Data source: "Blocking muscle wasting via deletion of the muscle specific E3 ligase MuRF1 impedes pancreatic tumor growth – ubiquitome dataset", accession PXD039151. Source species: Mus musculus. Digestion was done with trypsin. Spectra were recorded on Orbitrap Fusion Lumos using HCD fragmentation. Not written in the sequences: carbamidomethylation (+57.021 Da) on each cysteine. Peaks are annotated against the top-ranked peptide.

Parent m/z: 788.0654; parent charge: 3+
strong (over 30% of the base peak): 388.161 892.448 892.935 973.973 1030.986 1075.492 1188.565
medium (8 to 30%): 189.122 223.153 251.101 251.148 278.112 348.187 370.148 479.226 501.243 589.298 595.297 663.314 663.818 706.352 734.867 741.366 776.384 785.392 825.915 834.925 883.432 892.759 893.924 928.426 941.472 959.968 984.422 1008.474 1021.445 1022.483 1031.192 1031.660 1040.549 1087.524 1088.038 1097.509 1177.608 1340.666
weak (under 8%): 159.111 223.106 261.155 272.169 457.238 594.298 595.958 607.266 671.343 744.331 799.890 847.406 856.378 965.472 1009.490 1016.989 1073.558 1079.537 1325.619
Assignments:
y2: 189.12
b5: 457.24
b6: 594.30
b7: 741.37
b9: 941.47
b10: 1040.55
b11: 1177.61
b11(2+): 589.30
b12: 1340.67
b13(2+): 706.35
b14(2+): 734.87
b15(2+): 785.39
b16(2+): 834.93
b17(2+): 892.45
b18(2+): 973.97
b19(2+): 1030.99
b20(2+): 1087.52
y7-NH3: 776.38
b16-H2O(2+): 825.92
b17-H2O(2+): 883.43
b19-NH3(2+): 1022.48
internal YN: 278.11
Proposed peptide: GKAEAHFSLVHYAGTVDYNIIG, very strong
Molecular formula: C108H160N28O32 | Mass error: -0.4 ppm | Intensity explained: 43% | Bond coverage: 15 of 21 | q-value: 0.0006 | Cleavage: one end was not made by the enzyme